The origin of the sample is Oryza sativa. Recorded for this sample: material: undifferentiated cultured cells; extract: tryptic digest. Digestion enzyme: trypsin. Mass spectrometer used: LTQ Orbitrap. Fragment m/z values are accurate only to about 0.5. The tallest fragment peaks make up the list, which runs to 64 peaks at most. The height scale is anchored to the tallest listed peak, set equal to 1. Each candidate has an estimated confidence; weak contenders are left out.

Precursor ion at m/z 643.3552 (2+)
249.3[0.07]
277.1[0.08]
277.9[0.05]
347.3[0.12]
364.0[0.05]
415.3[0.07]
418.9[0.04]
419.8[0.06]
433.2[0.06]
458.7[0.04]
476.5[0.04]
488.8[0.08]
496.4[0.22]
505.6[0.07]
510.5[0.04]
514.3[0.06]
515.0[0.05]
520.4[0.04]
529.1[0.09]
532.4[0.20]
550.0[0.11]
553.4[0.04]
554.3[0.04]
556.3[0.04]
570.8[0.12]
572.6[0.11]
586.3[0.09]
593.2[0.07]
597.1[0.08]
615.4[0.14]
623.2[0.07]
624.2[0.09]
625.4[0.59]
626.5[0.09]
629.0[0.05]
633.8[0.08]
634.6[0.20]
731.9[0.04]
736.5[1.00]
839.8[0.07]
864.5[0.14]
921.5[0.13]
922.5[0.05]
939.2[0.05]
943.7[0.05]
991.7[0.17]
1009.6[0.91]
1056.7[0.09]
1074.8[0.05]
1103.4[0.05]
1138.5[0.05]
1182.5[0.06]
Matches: {"YLSSVLFESIK": "99%"}
Modifications: none; Chemical formula: C61H96N12O18; Calculated mass: 1284.6966 Da; Precursor mass error: -0.5 ppm; Order taken from the database: Y1-L2, S3-V5, L6-E8, S9-K11
Explained peaks: y6 (736.5) | y9 (1009.6) | y9-H2O++ (496.4) | b5-H2O (532.4) | precursor-H2O++ (634.6) | y9-H2O (991.7) | b8-H2O (921.5) | y3 (347.3) | b2 (277.1) | a2 (249.3) | y9++ (505.6) | b4-H2O (433.2)